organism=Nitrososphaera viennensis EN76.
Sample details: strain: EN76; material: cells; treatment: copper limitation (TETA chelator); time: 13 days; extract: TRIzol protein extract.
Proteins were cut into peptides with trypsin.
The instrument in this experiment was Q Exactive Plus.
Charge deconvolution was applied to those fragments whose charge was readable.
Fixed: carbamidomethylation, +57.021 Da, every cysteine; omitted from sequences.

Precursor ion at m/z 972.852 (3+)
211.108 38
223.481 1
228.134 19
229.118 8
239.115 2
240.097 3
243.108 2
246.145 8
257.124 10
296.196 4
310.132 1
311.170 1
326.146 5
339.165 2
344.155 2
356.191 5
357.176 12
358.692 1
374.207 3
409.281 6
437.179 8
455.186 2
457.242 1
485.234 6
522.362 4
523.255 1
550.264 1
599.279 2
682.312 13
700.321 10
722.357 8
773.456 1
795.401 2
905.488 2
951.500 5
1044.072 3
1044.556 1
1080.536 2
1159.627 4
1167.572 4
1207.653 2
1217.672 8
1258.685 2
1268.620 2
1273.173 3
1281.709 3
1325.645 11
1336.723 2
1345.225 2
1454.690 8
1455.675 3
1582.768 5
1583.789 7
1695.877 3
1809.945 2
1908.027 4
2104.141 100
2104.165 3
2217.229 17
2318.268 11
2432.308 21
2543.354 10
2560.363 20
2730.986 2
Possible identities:
- [+42.0106]-SVQQNTIPVVLLKEGTSETKGYQAQR | firm
Chemical formula: C126H210N36O43
Explained intensity: 84%
Bond coverage: 17 of 25
Source protein: Archaeal thermosome subunit (ths2, A0A060HGQ0)
Position in protein: 2-27
Species: Nitrososphaera viennensis
Neutral mass: 2915.534 Da
Order taken from the database: S1-V2, P8-V9, V10-L11, T19-K20, G21-Q23, A24-R26
Ions assigned: {"y(6)": 722.36, "y(8)": 951.50, "y(9)": 1080.54, "y(10)": 1167.57, "y(11)": 1268.62, "y(12)": 1325.65, "y(13)": 1454.69, "y(14)": 1582.77, "y(15)": 1695.88, "y(17)": 1908.03, "y(19)": 2104.14, "y(20)": 2217.23, "y(21)": 2318.27, "y(21)^2+": 1159.63, "y(22)": 2432.31, "y(23)": 2560.36, "b(2)": 229.12, "b(3)": 357.18, "b(4)": 485.23, "b(5)": 599.28, "b(6)": 700.32, "b(23)": 2543.35, "y(19)-17^2+": 1044.07, "y(22)-18^2+": 1207.65, "b(2)-18": 211.11, "b(3)-18": 339.17, "b(6)-18": 682.31, "b(7)-18": 795.40, "a(4)": 457.24, "int VQ": 228.13, "int QN": 243.11, "int QQ": 257.12, "int PVV": 296.20, "int QNT-18": 326.15, "int QNT": 344.16, "int VQQ": 356.19, "int IPVV": 409.28, "int PVVLL": 522.36}